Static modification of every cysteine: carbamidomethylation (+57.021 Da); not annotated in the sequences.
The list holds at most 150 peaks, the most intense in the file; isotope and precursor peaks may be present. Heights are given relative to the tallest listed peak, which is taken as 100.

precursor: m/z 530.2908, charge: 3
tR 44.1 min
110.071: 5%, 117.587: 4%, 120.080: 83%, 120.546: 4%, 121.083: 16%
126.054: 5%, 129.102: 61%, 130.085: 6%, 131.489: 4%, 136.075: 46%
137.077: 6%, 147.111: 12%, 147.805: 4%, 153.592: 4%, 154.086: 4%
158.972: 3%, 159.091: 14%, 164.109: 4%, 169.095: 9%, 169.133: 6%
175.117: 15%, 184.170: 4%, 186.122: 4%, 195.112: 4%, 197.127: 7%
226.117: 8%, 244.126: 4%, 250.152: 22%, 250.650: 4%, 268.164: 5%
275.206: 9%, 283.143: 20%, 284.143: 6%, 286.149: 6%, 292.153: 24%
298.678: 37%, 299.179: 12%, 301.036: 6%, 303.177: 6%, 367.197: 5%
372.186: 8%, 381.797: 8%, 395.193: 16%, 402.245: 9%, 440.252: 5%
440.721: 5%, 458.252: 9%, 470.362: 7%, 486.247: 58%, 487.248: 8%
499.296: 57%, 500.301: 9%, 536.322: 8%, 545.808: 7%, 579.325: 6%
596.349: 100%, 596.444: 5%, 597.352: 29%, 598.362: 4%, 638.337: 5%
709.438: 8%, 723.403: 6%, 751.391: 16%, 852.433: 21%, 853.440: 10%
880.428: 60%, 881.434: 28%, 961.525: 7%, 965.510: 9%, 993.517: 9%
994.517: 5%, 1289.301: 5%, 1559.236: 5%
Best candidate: RTPMPPAELPPVAGR (confidence 0.99)
Mods: none | Molecular formula: C70H117N21O19S | Theoretical neutral mass: 1587.8555 Da | Precursor mass error: -3.1 ppm | Matched intensity: 58% | Source protein: Putative Peptidase M48, Ste24p (NITMOv2_0851, A0A0K2G8I6) | Location: 275-289 | Protein's organism: Nitrospira moscoviensis | Observed mass: 1587.851 Da | Order not shown by the fragments: R1-M4, P6-A7, A13-G14
Fragment assignments:
175.117 → y1
303.177 → y3
402.245 → y4
499.296 → y5
250.152 → y5^2
596.349 → y6
298.678 → y6^2
709.438 → y7
486.247 → b4
292.153 → b5^2
751.391 → b7
880.428 → b8
440.721 → b8^2
993.517 → b9
286.149 → y3-17
579.325 → y6-17
367.197 → b7-18^2
458.252 → a4
852.433 → a8
169.095 → int(PA)
169.133 → int(PV-28)
195.112 → int(PP)
197.127 → int(PV)
268.164 → int(PVA)
395.193 → int(PPAE)
299.179 → y6^2 iso1
487.248 → b4 iso1
500.301 → y5 iso1
597.352 → y6 iso1
853.440 → a8 iso1
881.434 → b8 iso1
994.517 → b9 iso1

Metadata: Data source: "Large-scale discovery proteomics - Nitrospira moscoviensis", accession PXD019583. The sample is from Nitrospira moscoviensis. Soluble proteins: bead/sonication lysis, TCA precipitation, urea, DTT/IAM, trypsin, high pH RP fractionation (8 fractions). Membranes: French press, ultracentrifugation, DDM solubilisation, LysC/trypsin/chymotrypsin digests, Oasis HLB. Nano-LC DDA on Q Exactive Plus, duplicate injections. Sample details: run type: fraction series; strain: M-1; genome: NZ_CP011801.1; material: cells; medium: NOB mineral salts medium with nitrite; setting: membrane bioreactor, steady state; extract: soluble protein fraction, high pH reversed-phase fractionated; fraction: high pH fraction 5. Protease used: trypsin.